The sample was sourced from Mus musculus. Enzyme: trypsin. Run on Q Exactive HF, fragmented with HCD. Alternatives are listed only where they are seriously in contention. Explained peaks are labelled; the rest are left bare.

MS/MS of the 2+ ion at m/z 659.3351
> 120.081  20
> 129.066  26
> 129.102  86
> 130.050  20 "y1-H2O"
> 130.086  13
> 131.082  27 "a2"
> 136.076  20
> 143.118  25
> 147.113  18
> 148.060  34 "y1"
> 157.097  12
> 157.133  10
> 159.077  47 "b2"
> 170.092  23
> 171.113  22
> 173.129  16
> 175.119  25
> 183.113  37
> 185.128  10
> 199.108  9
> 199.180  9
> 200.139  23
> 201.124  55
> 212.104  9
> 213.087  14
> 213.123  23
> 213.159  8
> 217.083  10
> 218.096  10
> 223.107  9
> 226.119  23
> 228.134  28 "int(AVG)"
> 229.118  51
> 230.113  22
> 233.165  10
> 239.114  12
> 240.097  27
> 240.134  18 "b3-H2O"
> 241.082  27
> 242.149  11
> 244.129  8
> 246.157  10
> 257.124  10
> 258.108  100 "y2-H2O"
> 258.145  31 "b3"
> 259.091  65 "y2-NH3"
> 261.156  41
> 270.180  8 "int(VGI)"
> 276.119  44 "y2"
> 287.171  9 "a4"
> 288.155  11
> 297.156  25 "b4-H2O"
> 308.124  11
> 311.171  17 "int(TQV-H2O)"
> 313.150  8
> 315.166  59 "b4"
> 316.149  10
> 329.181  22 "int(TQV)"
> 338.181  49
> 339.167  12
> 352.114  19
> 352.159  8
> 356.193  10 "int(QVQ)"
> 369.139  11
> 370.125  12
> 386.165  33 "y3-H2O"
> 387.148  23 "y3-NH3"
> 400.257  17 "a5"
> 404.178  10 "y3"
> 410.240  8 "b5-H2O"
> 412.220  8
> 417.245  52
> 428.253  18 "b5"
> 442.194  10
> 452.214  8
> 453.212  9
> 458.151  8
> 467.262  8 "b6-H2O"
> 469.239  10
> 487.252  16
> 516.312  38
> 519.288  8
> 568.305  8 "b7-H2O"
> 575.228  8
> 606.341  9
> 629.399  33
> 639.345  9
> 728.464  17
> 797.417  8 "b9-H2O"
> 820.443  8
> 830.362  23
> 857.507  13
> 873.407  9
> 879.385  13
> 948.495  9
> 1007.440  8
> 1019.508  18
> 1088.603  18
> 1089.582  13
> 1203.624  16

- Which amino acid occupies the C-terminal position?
  Glutamate, written E.

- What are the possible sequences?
  1) SAVGIGTTQVQQE [near certain]

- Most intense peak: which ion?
  m/z: 258.108 | Ion: y2-H2O | Description: the last 2 residues (QE), charge 1+ after loss of water